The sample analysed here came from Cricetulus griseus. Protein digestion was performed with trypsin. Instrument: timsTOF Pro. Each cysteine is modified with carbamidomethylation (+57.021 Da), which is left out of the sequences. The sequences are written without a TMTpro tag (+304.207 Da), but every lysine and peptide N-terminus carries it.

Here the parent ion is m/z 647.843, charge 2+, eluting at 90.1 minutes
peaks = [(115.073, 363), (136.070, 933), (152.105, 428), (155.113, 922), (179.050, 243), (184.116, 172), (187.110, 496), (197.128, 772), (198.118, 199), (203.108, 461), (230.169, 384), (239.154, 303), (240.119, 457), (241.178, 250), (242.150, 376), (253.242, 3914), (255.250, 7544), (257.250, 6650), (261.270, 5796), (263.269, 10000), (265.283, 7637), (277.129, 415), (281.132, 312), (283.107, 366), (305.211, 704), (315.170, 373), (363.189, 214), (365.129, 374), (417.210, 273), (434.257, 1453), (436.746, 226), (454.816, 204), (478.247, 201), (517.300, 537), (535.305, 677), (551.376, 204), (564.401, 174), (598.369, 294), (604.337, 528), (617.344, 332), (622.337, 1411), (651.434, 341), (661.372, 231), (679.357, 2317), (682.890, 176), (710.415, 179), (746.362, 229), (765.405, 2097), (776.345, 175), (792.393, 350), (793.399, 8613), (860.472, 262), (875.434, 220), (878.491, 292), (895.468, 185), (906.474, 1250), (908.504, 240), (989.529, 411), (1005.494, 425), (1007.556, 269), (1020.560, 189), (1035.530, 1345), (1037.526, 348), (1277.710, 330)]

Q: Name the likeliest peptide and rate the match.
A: ETSGNLEQL - confident

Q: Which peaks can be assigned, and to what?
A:
m/z 793.399: b5+
m/z 679.357: b4+
m/z 765.405: a5+
m/z 434.257: b1+
m/z 622.337: b3+
m/z 1035.530: b7+
m/z 535.305: b2+
m/z 517.300: b2-H2O+
m/z 242.150: y2-H2O+

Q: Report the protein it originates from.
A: Annexin (H671_1g1311, A0A061IML2), residues 372 to 380; it is shared, with other genes numbering 1.

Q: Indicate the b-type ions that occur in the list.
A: b1, b2, b3, b4, b5 and b7.

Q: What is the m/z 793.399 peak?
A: The annotation at m/z 793.399 is b5+, which stands for the first 5 residues (ETSGN), charge 1+.